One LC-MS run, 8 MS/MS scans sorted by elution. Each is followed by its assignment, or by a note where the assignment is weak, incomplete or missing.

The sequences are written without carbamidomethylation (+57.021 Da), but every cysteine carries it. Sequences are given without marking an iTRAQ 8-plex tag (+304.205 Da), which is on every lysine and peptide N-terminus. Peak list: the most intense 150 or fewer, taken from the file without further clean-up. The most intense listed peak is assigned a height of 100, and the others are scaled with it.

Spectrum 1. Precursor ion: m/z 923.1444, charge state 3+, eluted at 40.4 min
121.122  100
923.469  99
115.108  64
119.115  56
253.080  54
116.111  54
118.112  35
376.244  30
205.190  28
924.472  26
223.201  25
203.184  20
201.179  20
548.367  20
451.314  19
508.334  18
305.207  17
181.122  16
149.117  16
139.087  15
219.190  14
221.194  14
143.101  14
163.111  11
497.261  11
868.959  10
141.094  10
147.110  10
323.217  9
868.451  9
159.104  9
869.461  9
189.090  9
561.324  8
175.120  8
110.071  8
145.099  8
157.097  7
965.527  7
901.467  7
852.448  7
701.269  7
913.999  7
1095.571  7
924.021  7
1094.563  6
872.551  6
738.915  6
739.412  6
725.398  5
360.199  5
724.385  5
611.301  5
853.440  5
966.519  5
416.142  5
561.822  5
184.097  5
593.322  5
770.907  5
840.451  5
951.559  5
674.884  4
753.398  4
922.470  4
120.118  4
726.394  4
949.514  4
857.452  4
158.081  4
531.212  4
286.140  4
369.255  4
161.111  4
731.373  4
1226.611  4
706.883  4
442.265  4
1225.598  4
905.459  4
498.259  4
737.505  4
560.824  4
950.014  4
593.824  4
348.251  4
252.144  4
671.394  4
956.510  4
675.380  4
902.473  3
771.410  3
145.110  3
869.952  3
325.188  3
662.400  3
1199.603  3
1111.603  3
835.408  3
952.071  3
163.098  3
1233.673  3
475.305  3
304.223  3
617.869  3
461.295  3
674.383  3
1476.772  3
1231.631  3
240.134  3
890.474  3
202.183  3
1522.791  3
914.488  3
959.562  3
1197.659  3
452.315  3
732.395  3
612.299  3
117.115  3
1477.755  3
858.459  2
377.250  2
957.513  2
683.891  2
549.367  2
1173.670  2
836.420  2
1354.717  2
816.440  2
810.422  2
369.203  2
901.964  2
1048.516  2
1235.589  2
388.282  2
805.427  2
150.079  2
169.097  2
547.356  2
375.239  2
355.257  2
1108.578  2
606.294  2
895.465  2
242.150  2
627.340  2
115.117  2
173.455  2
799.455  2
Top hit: KM[Oxidation]EGDLNEMEIQLNHANR as its M+1 isotope (90%)
Chemical formula: C101[13C]14H192N34[15N]2O38S2; Monoisotopic mass: 2765.4050 Da; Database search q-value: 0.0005
Explained peaks: 110.071 -> Imm-H; 115.108 -> reporter; 115.117 -> reporter; 116.111 -> reporter; 117.115 -> reporter; 118.112 -> reporter; 119.115 -> reporter; 120.118 -> reporter; 121.122 -> reporter; 175.120 -> y1+; 360.199 -> y3+; 369.255 -> b1++; 497.261 -> y4+; 593.322 -> b5++; 593.824 -> b5++ isotope; 611.301 -> y5+; 706.883 -> b7++; 724.385 -> y6+; 737.505 -> b1+; 835.408 -> y7-NH3+; 852.448 -> y7+; 901.467 -> b10++; 901.964 -> b10++ isotope; 902.473 -> b10++ 2nd isotope; 965.527 -> y8+; 1094.563 -> y9+; 1095.571 -> y9+ isotope; 1225.598 -> y10+; 1226.611 -> y10+ isotope

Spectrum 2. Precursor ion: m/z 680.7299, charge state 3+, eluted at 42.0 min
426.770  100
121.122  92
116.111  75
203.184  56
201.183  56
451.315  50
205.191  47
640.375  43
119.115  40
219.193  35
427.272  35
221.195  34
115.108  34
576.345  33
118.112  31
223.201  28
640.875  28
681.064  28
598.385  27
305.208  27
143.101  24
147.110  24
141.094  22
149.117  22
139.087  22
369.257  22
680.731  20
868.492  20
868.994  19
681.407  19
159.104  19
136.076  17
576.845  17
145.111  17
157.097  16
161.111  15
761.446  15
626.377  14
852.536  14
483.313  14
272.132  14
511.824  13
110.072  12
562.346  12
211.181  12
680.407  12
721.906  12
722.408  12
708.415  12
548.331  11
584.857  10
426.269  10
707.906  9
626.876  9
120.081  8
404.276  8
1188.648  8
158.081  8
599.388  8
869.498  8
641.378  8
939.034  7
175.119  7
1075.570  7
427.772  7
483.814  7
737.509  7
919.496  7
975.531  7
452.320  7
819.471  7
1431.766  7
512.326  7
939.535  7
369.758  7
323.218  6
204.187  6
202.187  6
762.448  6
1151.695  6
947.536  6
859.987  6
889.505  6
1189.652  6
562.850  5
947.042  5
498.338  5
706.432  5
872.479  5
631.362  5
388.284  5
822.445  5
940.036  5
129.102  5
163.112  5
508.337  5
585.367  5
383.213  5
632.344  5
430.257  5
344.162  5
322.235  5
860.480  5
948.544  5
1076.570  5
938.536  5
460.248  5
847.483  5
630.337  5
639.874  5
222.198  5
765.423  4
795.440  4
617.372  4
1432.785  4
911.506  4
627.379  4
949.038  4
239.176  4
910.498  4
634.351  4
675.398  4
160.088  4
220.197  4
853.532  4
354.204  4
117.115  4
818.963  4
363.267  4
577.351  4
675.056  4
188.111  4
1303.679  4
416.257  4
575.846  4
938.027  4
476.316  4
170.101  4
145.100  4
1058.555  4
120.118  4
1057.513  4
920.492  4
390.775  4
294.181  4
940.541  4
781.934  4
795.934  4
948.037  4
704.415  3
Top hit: KDLGEQYFK (99%)
Chemical formula: C73[13C]21H150N21[15N]3O25; Monoisotopic mass: 2039.1820 Da; Precursor mass error: -6.9 ppm; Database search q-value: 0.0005
Explained peaks: 115.108 -> reporter; 116.111 -> reporter; 117.115 -> reporter; 118.112 -> reporter; 119.115 -> reporter; 120.118 -> reporter; 121.122 -> reporter; 136.076 -> Imm-Y; 305.208 -> cleaved tag; 369.257 -> b1++; 369.758 -> b1++ isotope; 426.770 -> b2++; 427.272 -> b2++ isotope; 427.772 -> b2++ 2nd isotope; 451.315 -> y1+; 452.320 -> y1+ isotope; 483.313 -> b3++; 483.814 -> b3++ isotope; 511.824 -> b4++; 512.326 -> b4++ isotope; 576.345 -> b5++; 576.845 -> b5++ isotope; 577.351 -> b5++ 2nd isotope; 598.385 -> y2+; 599.388 -> y2+ isotope; 640.375 -> b6++; 640.875 -> b6++ isotope; 641.378 -> b6++ 2nd isotope; 675.056 -> precursor-NH3+++; 680.731 -> precursor+++; 681.064 -> precursor+++ isotope; 721.906 -> b7++; 722.408 -> b7++ isotope; 737.509 -> b1+; 761.446 -> y3+; 762.448 -> y3+ isotope; 795.440 -> b8++; 852.536 -> b2+; 853.532 -> b2+ isotope; 872.479 -> y4-NH3+; 889.505 -> y4+; 1075.570 -> y6+; 1076.570 -> y6+ isotope; 1188.648 -> y7+; 1189.652 -> y7+ isotope; 1303.679 -> y8+

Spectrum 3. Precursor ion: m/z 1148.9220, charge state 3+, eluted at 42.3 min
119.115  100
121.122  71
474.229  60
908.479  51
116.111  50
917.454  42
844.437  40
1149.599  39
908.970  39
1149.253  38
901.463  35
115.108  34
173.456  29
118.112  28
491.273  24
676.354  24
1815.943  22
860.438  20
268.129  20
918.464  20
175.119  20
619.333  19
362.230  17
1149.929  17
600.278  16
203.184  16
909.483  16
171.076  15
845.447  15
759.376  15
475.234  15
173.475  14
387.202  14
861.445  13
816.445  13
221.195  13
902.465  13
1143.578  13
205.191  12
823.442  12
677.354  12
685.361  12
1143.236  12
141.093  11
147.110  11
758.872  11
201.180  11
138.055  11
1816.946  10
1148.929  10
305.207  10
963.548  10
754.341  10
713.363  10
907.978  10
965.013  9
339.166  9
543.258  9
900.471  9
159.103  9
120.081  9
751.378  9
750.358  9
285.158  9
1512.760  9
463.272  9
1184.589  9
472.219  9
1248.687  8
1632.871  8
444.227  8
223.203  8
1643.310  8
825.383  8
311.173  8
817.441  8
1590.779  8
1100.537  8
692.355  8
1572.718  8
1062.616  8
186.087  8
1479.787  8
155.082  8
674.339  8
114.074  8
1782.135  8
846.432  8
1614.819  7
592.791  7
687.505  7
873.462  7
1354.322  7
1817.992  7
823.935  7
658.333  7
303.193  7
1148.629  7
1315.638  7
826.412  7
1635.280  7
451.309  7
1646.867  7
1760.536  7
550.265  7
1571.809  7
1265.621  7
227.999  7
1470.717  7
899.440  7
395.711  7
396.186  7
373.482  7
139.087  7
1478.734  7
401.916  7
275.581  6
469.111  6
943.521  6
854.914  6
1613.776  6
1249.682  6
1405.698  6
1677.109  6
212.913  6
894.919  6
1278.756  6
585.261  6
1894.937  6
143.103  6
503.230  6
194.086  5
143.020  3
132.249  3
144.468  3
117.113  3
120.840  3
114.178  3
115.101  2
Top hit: GEQGPAGP[Oxidation]P[Oxidation]GFQGLP[Oxidation]GPAGTAGEVGKP[Oxidation]GER (40%); alternatively GEQGP[Oxidation]AGPP[Oxidation]GFQGLP[Oxidation]GPAGTAGEVGKP[Oxidation]GER (30%)
Explained peaks, taking the likeliest candidate: 115.108 -> reporter; 116.111 -> reporter; 117.113 -> reporter; 118.112 -> reporter; 119.115 -> reporter; 121.122 -> reporter; 175.119 -> y1+; 268.129 -> int P[Oxidation]GP; 339.166 -> int PAGP[Oxidation]; 362.230 -> b1+; 396.186 -> int P[Oxidation]GPAG; 463.272 -> a2+; 474.229 -> y4+; 475.234 -> y4+ isotope; 491.273 -> b2+; 619.333 -> b3+; 658.333 -> b4-H2O+; 676.354 -> b4+; 677.354 -> b4+ isotope; 816.445 -> a6+; 817.441 -> a6+ isotope; 823.442 -> y14++; 844.437 -> b6+; 845.447 -> b6+ isotope; 901.463 -> b7+; 902.465 -> b7+ isotope; 908.479 -> y16++; 963.548 -> y6+; 965.013 -> y17++; 1062.616 -> y7+; 1143.236 -> precursor-NH3+++; 1143.578 -> precursor-NH3+++ isotope; 1184.589 -> b10+; 1248.687 -> y9+; 1249.682 -> y9+ isotope; 1815.943 -> y16+; 1816.946 -> y16+ isotope

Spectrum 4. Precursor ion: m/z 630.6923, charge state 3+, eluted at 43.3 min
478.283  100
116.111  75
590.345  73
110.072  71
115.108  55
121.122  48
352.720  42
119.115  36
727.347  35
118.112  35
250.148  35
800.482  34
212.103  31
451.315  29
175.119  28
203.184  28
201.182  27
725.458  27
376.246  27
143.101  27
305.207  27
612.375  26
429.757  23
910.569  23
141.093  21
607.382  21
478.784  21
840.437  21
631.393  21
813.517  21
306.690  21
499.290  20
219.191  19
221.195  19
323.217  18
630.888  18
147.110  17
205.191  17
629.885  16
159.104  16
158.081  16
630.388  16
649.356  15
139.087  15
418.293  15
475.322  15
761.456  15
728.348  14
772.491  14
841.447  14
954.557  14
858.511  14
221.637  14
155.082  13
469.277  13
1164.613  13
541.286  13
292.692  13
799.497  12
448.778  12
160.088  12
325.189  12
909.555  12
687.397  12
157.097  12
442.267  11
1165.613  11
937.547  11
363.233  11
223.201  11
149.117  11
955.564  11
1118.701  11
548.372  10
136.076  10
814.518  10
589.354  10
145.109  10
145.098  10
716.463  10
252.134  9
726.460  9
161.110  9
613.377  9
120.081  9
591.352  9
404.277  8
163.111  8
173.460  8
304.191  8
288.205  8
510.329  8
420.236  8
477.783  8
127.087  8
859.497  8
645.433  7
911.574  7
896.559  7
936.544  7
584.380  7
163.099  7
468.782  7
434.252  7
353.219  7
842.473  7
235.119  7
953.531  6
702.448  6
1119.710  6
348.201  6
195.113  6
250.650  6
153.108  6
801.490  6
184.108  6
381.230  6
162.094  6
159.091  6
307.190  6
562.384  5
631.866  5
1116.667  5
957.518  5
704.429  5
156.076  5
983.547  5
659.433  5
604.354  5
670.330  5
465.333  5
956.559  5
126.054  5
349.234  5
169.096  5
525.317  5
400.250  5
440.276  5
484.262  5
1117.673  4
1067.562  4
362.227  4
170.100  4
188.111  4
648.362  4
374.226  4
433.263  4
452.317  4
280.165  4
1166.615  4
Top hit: HGLIPNLLGEGTHAR as its M+1 isotope (99%)
Chemical formula: C76[13C]7H137N26[15N]O23; Monoisotopic mass: 1888.0586 Da; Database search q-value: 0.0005
Explained peaks: 110.072 -> Imm-H; 115.108 -> reporter; 116.111 -> reporter; 118.112 -> reporter; 119.115 -> reporter; 121.122 -> reporter; 175.119 -> y1+; 221.637 -> b1++; 250.148 -> b2++; 250.650 -> b2++ isotope; 306.690 -> b3++; 307.190 -> b3++ isotope; 325.189 -> int IPN; 363.233 -> b4++; 442.267 -> b1+; 468.782 -> b6++; 484.262 -> y4+; 499.290 -> b2+; 525.317 -> b7++; 541.286 -> y5+; 584.380 -> a3+; 612.375 -> b3+; 613.377 -> b3+ isotope; 670.330 -> y6+; 725.458 -> b4+; 726.460 -> b4+ isotope; 727.347 -> y7+; 728.348 -> y7+ isotope; 840.437 -> y8+; 841.447 -> y8+ isotope; 936.544 -> b6+; 937.547 -> b6+ isotope; 953.531 -> y9+; 1067.562 -> y10+; 1164.613 -> y11+; 1165.613 -> y11+ isotope; 1166.615 -> y11+ 2nd isotope

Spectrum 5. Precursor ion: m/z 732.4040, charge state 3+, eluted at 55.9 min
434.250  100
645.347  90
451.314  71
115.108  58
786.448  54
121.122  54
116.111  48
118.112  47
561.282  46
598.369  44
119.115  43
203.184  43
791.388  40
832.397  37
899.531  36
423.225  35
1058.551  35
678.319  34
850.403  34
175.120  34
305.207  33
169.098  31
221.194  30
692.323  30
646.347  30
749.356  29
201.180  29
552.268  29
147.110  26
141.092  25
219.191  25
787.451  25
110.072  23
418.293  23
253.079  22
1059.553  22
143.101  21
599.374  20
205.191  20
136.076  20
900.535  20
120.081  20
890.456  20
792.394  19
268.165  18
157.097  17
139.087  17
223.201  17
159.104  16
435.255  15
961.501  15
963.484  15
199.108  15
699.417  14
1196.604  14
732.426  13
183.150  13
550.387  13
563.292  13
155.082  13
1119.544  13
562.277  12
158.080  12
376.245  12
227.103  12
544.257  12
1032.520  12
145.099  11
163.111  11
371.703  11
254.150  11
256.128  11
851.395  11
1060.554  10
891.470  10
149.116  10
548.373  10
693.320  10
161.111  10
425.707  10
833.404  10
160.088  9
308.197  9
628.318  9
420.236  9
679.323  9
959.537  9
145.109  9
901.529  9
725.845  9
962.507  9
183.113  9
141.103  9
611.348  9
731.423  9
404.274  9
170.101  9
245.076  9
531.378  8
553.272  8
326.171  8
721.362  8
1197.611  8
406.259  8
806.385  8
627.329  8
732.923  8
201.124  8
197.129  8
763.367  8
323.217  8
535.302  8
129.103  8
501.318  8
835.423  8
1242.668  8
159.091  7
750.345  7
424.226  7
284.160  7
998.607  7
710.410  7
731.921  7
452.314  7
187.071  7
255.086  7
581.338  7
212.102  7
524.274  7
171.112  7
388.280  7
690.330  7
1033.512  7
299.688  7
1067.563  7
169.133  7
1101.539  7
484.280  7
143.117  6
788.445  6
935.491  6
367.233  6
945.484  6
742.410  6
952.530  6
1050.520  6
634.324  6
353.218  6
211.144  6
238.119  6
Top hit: EPNPPIDEVISTPGVVAR as its M+1 isotope (99%)
Chemical formula: C90[13C]7H160N25[15N]O31; Monoisotopic mass: 2193.1948 Da; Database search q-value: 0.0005
Explained peaks: 115.108 -> reporter; 116.111 -> reporter; 118.112 -> reporter; 119.115 -> reporter; 121.122 -> reporter; 175.120 -> y1+; 238.119 -> int TPG-H2O; 254.150 -> int PGV; 256.128 -> int TPG; 299.688 -> y6++; 308.197 -> int PPI; 326.171 -> int PID; 353.218 -> int PGVV; 406.259 -> a1+; 423.225 -> int PPID; 424.226 -> int PPID isotope; 434.250 -> b1+; 435.255 -> b1+ isotope; 501.318 -> y5+; 552.268 -> int PPIDE; 553.272 -> int PPIDE isotope; 581.338 -> y6-NH3+; 598.369 -> y6+; 599.374 -> y6+ isotope; 628.318 -> b3-NH3+; 634.324 -> int PNPPID; 645.347 -> b3+; 646.347 -> b3+ isotope; 699.417 -> y7+; 742.410 -> b4+; 786.448 -> y8+; 787.451 -> y8+ isotope; 899.531 -> y9+; 900.535 -> y9+ isotope; 952.530 -> b6+; 998.607 -> y10+; 1067.563 -> b7+; 1196.604 -> b8+; 1197.611 -> b8+ isotope; 1242.668 -> y12+

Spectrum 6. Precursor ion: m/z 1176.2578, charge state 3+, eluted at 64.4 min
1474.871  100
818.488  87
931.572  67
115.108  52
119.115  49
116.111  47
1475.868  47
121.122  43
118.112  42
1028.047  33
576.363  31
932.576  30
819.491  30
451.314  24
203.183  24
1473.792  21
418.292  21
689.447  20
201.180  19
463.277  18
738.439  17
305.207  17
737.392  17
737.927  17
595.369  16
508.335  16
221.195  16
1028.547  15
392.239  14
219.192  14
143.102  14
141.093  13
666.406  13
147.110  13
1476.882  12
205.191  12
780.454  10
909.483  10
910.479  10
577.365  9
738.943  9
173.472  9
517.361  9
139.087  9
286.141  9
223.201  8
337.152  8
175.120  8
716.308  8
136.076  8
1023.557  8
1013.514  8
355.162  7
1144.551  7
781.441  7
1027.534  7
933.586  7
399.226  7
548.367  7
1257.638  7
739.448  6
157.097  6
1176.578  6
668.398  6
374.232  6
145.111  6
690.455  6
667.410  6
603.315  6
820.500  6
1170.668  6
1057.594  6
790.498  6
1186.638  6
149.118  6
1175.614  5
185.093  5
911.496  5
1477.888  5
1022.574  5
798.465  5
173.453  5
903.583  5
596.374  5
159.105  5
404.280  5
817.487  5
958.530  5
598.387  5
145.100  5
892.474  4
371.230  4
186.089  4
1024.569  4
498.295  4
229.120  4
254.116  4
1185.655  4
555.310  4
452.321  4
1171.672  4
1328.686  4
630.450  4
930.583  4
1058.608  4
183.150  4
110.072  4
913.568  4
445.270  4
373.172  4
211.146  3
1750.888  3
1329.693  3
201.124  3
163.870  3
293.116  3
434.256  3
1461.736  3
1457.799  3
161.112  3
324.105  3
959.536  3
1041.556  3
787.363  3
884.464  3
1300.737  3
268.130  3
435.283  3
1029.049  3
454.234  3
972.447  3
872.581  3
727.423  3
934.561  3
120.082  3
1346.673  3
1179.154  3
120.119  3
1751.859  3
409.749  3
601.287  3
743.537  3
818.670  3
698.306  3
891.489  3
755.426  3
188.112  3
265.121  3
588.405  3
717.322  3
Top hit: SAILEIPSSTVEDAGQYNCYIENASGK as its M+2 isotope (85%); alternatively SAILEIPSSTVEDAGQYN[Deamidated]CYIENASGK as its M+1 isotope (5%)
Chemical formula: C138[13C]14H242N38[15N]2O53S; Monoisotopic mass: 3523.7602 Da; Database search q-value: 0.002
Explained peaks, taking the likeliest candidate: 115.108 -> reporter; 116.111 -> reporter; 118.112 -> reporter; 119.115 -> reporter; 120.119 -> reporter; 121.122 -> reporter; 136.076 -> Imm-Y; 373.172 -> int PSST; 392.239 -> b1+; 435.283 -> a2+; 445.270 -> b2-H2O+; 451.314 -> y1+; 452.321 -> y1+ isotope; 463.277 -> b2+; 508.335 -> y2+; 548.367 -> a3+; 576.363 -> b3+; 577.365 -> b3+ isotope; 595.369 -> y3+; 596.374 -> y3+ isotope; 666.406 -> y4+; 667.410 -> y4+ isotope; 689.447 -> b4+; 690.455 -> b4+ isotope; 780.454 -> y5+; 790.498 -> a5+; 818.488 -> b5+; 819.491 -> b5+ isotope; 820.500 -> b5+ 2nd isotope; 891.489 -> y6-H2O+; 892.474 -> y6-NH3+; 903.583 -> a6+; 909.483 -> y6+; 910.479 -> y6+ isotope; 913.568 -> b6-H2O+; 931.572 -> b6+; 932.576 -> b6+ isotope; 933.586 -> b6+ 2nd isotope; 1022.574 -> y7+

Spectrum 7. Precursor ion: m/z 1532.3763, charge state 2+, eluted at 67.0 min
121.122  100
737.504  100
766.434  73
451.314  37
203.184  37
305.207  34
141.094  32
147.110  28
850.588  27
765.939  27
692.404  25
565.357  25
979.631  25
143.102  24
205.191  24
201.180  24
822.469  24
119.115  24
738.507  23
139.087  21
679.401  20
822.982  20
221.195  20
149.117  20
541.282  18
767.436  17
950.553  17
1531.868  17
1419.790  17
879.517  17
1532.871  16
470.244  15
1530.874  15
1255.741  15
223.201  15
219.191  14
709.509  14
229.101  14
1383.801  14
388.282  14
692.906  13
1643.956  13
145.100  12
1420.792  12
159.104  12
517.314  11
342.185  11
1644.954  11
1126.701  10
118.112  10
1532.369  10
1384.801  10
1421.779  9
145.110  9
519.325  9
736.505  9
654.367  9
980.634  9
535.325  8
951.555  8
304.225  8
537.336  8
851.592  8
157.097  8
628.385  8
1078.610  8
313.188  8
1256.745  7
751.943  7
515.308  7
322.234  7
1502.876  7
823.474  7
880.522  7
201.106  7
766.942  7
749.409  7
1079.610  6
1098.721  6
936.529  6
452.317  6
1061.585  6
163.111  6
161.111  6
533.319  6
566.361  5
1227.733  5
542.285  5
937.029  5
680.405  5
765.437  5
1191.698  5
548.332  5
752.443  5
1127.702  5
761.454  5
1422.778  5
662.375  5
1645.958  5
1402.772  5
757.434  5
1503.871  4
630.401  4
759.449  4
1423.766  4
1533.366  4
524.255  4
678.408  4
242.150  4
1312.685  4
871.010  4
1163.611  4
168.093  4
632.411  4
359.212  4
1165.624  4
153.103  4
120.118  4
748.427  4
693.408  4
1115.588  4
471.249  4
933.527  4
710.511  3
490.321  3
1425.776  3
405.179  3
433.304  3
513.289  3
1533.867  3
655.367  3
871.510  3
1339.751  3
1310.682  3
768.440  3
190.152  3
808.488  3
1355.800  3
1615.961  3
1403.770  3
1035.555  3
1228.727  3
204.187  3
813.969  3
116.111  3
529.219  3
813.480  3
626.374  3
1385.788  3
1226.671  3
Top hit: KIEFEQFLPMLQAISNNK as its M+1 isotope (99%)
Chemical formula: C119[13C]21H228N33[15N]3O37S; Monoisotopic mass: 3061.7402 Da; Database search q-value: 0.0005
Explained peaks: 116.111 -> reporter; 118.112 -> reporter; 119.115 -> reporter; 120.118 -> reporter; 121.122 -> reporter; 313.188 -> int LQA; 342.185 -> int LPM; 433.304 -> y1-H2O+; 451.314 -> y1+; 452.317 -> y1+ isotope; 470.244 -> int PMLQ; 471.249 -> int PMLQ isotope; 541.282 -> int PMLQA; 542.285 -> int PMLQA isotope; 548.332 -> y2-NH3+; 565.357 -> y2+; 566.361 -> y2+ isotope; 662.375 -> y3-NH3+; 679.401 -> y3+; 680.405 -> y3+ isotope; 709.509 -> a1+; 710.511 -> a1+ isotope; 737.504 -> b1+; 738.507 -> b1+ isotope; 748.427 -> y4-H2O+; 749.409 -> y4-NH3+; 766.434 -> y4+; 767.436 -> y4+ isotope; 768.440 -> y4+ 2nd isotope; 850.588 -> b2+; 851.592 -> b2+ isotope; 871.010 -> b9++; 871.510 -> b9++ isotope; 879.517 -> y5+; 880.522 -> y5+ isotope; 933.527 -> y6-NH3+; 936.529 -> b10++; 937.029 -> b10++ isotope; 950.553 -> y6+; 951.555 -> y6+ isotope; 979.631 -> b3+; 980.634 -> b3+ isotope; 1061.585 -> y7-NH3+; 1078.610 -> y7+; 1079.610 -> y7+ isotope; 1126.701 -> b4+; 1127.702 -> b4+ isotope; 1163.611 -> y17++; 1191.698 -> y8+; 1255.741 -> b5+; 1256.745 -> b5+ isotope; 1355.800 -> a6+; 1383.801 -> b6+; 1384.801 -> b6+ isotope; 1402.772 -> y10-NH3+; 1403.770 -> y10-NH3+ isotope; 1419.790 -> y10+; 1420.792 -> y10+ isotope; 1531.868 -> precursor++; 1532.369 -> precursor++ isotope; 1532.871 -> precursor++ 2nd isotope; 1533.366 -> precursor++ 3rd isotope; 1615.961 -> a8+; 1643.956 -> b8+; 1644.954 -> b8+ isotope; 1645.958 -> b8+ 2nd isotope

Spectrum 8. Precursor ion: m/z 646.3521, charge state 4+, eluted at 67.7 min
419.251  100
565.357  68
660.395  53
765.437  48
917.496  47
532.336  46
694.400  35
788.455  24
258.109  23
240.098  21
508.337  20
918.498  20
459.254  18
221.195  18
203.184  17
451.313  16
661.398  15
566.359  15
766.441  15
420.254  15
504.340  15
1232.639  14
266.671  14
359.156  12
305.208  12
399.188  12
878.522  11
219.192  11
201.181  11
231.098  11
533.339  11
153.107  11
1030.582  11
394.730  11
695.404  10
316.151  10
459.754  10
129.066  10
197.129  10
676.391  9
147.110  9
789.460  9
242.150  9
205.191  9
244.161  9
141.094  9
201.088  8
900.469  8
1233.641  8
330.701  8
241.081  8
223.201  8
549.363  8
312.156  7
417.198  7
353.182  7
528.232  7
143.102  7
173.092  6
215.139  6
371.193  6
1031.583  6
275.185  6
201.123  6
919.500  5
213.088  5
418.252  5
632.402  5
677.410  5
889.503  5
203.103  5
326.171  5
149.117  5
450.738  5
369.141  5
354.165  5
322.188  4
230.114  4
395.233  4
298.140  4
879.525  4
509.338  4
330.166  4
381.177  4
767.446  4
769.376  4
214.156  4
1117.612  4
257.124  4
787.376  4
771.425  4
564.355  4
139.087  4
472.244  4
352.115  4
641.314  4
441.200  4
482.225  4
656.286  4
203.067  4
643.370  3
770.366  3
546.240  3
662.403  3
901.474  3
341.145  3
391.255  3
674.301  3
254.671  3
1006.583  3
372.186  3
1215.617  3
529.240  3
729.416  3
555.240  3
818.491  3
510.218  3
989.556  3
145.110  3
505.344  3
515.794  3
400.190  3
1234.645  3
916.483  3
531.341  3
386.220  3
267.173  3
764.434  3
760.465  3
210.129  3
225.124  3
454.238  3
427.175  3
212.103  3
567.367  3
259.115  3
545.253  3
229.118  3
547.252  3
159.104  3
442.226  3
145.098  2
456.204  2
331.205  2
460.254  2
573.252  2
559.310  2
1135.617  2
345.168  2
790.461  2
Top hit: NLQQEISDLTEQIAEGGK as its M+1 isotope (99%)
Chemical formula: C96[13C]14H185N29[15N]2O39; Monoisotopic mass: 2580.3856 Da; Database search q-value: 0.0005
Explained peaks: 173.092 -> int AE-CO; 197.129 -> int LT-H2O; 201.088 -> int AE; 201.123 -> int IS; 203.067 -> int SD; 203.103 -> int TE-CO; 213.088 -> int TE-H2O; 214.156 -> int LQ-CO; 215.139 -> int LT; 229.118 -> int DL; 230.114 -> int QE-CO; 231.098 -> int TE; 240.098 -> int QE-H2O; 242.150 -> int LQ; 254.671 -> y2++; 257.124 -> int QQ; 258.109 -> int QE; 298.140 -> int ISD-H2O; 312.156 -> int EIS-H2O; 316.151 -> int ISD; 330.166 -> int EIS; 341.145 -> int TEQ-H2O; 353.182 -> int QEI-H2O; 359.156 -> int TEQ; 371.193 -> int QEI; 391.255 -> a1+; 417.198 -> int SDLT; 419.251 -> b1+; 420.254 -> b1+ isotope; 442.226 -> int EQIA; 451.313 -> y1+; 504.340 -> a2+; 505.344 -> a2+ isotope; 508.337 -> y2+; 509.338 -> y2+ isotope; 532.336 -> b2+; 533.339 -> b2+ isotope; 559.310 -> y8-H2O++; 565.357 -> y3+; 566.359 -> y3+ isotope; 567.367 -> y3+ 2nd isotope; 632.402 -> a3+; 643.370 -> b3-NH3+; 660.395 -> b3+; 661.398 -> b3+ isotope; 662.403 -> b3+ 2nd isotope; 676.391 -> y4-H2O+; 694.400 -> y4+; 695.404 -> y4+ isotope; 765.437 -> y5+; 766.441 -> y5+ isotope; 767.446 -> y5+ 2nd isotope; 771.425 -> b4-NH3+; 788.455 -> b4+; 789.460 -> b4+ isotope; 790.461 -> b4+ 2nd isotope; 878.522 -> y6+; 879.525 -> y6+ isotope; 889.503 -> a5+; 900.469 -> b5-NH3+; 901.474 -> b5-NH3+ isotope; 917.496 -> b5+; 918.498 -> b5+ isotope; 919.500 -> b5+ 2nd isotope; 989.556 -> y7-NH3+; 1006.583 -> y7+; 1030.582 -> b6+; 1031.583 -> b6+ isotope; 1117.612 -> b7+; 1135.617 -> y8+; 1215.617 -> b8-NH3+; 1232.639 -> b8+; 1233.641 -> b8+ isotope; 1234.645 -> b8+ 2nd isotope

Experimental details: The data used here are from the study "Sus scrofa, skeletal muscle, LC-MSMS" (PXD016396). The sample derives from Sus scrofa domesticus. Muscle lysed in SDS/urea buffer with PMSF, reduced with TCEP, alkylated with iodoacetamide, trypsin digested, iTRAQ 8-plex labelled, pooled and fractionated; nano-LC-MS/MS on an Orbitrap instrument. Experimental condition: run type: fraction series; strain: Duroc x Landrace x Large White crossbred; material: longissimus dorsi skeletal muscle; multiplexed diets: control (1.31% lysine), lysine deficiency (0.83% lysine), lysine rescue, pooled reference; fraction: 12. enzyme=trypsin. The peptide ions were fragmented by HCD; the mass spectrometer was Orbitrap Fusion.